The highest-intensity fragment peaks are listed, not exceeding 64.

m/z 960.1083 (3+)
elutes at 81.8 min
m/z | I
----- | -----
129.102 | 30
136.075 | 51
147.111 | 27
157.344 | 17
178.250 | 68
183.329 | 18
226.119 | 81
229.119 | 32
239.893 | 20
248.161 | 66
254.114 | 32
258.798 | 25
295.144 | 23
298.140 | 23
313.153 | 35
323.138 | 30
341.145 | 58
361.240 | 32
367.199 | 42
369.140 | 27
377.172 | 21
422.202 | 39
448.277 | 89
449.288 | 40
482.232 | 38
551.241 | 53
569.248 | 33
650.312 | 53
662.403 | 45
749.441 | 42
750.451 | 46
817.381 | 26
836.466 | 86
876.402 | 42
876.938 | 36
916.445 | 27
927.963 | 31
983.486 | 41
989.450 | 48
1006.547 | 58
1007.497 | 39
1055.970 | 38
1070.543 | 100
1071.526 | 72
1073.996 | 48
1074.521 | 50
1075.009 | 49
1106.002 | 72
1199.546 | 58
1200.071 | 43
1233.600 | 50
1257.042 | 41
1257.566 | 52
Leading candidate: D[-18.0106]GVLDSVTDQDSKDSTYSM[+15.9949]SSTLSLTK (prob. 80%) / another sequence or form (prob. 20%)
Ions assigned: 1070.543 -> y10, 448.277 -> y4, 836.466 -> y8, 226.119 -> a3, 1106.002 -> y20^2+, 248.161 -> y2, 1006.547 -> y10-CH4SO, 551.241 -> b6-H2O, 650.312 -> b7-H2O, 136.075 -> Imm-Y, 1233.600 -> y11, 1073.996 -> y20-CH4SO^2+, 989.450 -> y18-NH3^2+, 662.403 -> y6, 367.199 -> b4, 749.441 -> y7, 482.232 -> b5, 569.248 -> b6, 361.240 -> y3, 229.119 -> int(LD), 254.114 -> b3, 129.102 -> y1-H2O, 147.111 -> y1

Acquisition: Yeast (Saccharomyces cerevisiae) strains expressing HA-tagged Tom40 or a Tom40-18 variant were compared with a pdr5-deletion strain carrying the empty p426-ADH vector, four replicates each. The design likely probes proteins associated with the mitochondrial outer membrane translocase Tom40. Sample conditions: organism: Saccharomyces cerevisiae. Enzyme used for proteolysis: trypsin. Frag. method: HCD.